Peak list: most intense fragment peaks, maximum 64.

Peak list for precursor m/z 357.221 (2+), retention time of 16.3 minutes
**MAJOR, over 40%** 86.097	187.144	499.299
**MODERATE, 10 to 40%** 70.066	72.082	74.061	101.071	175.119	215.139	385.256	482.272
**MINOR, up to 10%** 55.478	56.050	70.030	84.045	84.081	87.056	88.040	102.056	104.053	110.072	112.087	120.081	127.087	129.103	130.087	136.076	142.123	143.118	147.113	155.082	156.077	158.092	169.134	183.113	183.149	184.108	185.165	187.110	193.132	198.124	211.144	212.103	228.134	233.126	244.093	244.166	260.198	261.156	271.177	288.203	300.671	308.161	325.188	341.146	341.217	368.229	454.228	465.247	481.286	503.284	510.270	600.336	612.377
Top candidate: TIGGLRP [likely]
Assigned peaks: 187.144: a2+; 86.097: imm L/I; 499.299: y5+; 70.066: imm P; 385.256: y3+; 74.061: a1+; 215.139: b2+; 482.272: y5-NH3+; 341.217: int IGGL; 612.377: y6+; 228.134: int IGG; 368.229: y3-NH3+; 244.166: a3+; 112.087: imm R-NH3

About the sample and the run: The enzyme used for digestion was trypsin. The peptide ions were fragmented by HCD.